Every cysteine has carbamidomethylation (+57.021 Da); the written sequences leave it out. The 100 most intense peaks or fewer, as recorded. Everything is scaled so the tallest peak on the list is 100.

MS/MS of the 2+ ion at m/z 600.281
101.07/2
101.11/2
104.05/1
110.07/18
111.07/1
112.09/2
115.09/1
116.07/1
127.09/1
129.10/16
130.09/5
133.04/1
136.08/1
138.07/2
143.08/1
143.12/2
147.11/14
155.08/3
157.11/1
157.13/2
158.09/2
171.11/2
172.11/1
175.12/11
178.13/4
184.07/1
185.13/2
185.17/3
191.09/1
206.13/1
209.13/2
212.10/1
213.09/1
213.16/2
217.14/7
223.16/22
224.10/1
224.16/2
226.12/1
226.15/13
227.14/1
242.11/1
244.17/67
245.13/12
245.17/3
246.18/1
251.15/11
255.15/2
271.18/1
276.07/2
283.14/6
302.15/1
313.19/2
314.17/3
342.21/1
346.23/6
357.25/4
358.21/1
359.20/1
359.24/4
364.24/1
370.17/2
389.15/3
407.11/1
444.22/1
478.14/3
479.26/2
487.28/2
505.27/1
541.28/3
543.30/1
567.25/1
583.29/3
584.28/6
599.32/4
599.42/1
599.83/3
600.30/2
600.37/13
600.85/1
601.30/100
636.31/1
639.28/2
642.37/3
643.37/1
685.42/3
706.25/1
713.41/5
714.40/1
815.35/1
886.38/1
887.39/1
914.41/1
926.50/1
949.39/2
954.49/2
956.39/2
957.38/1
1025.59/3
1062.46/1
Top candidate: HILDCMADPK (prob. 99%)
Elemental formula: C50H82N14O16S2
Calculated mass: 1198.5475 Da
Bonds covered: 7 of 9
Protein match: Nonsense-mediated mRNA decay protein (NCU01939, Q7SDN4)
Taxon: Neurospora crassa
Precursor neutral mass: 1198.547 Da
Fragment matches: 147.11 y1; 244.17 y2; 359.20 y3; 251.15 b2; 364.24 b3; 479.26 b4; 639.28 b5; 956.39 b8; 129.10 y1-H2O; 130.09 y1-NH3; 226.15 y2-H2O; 227.14 y2-NH3; 346.23 b3-H2O; 223.16 a2; 213.09 internal DP; 276.07 internal DC; 389.15 internal LDC; 407.11 internal DCM; 478.14 internal DCMA; 101.11 immonium K; 104.05 immonium M; 110.07 immonium H; 133.04 immonium C(cam); 111.07 immonium H 13C; 224.16 a2 13C; 245.17 y2 13C

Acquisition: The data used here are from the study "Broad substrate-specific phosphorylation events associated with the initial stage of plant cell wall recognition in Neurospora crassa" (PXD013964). Sample species: Neurospora crassa. Sample conditions: strain: FGSC 2489; genotype: wild type; medium: Vogel's salts, pre-grown on 2% sucrose; treatment: D-galacturonic acid + L-rhamnose; dose: 1 mM each; time: 2 minute. The peptides result from digestion with trypsin. Instrument of acquisition: Q Exactive.